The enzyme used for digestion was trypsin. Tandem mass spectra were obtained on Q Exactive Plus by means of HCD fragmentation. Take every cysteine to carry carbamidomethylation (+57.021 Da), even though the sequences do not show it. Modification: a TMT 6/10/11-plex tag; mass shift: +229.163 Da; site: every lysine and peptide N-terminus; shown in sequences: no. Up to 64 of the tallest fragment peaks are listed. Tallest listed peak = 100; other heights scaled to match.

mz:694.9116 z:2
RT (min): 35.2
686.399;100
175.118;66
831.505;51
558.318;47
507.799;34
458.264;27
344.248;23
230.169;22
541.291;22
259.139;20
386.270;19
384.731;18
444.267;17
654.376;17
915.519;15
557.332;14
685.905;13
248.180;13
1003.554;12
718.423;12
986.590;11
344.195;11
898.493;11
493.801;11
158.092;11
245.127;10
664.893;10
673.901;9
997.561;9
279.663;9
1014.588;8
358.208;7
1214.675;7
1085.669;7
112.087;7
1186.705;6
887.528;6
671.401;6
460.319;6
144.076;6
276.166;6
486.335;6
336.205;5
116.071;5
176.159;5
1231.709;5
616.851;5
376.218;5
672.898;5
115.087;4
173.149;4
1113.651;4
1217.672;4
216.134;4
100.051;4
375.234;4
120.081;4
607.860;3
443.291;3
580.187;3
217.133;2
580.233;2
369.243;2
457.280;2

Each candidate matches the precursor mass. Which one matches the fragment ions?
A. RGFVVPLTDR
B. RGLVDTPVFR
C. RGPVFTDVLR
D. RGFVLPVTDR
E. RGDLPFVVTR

Option E. Count the b and y ions that match: 5 for A, 5 for B, 7 for C, 5 for D and 18 for E.

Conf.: high
Interpreted peaks: 112.087 (immonium R-NH3) | 120.081 (immonium F) | 158.092 (y_1-NH3) | 175.118 (y_1) | 217.133 (internal PF-CO) | 230.169 (tag ion) | 245.127 (internal PF) | 259.139 (y_2-NH3) | 276.166 (y_2) | 344.195 (internal PFV) | 358.208 (y_3-NH3) | 375.234 (y_3) | 376.218 (b_5-NH3++) | 384.731 (b_5++) | 386.270 (b_1) | 443.291 (b_2) | 457.280 (y_4-NH3) | 458.264 (b_6++) | 507.799 (b_7++) | 541.291 (b_3-NH3) | 557.332 (b_8++) | 558.318 (b_3) | 607.860 (b_9++) | 654.376 (b_4-NH3) | 671.401 (b_4) | 685.905 (p-H2O++) | 686.399 (p-NH3++) | 718.423 (y_6) | 831.505 (y_7) | 887.528 (a_6) | 898.493 (b_6-NH3) | 915.519 (b_6) | 986.590 (a_7) | 997.561 (b_7-NH3) | 1003.554 (y_9) | 1014.588 (b_7) | 1085.669 (a_8) | 1113.651 (b_8)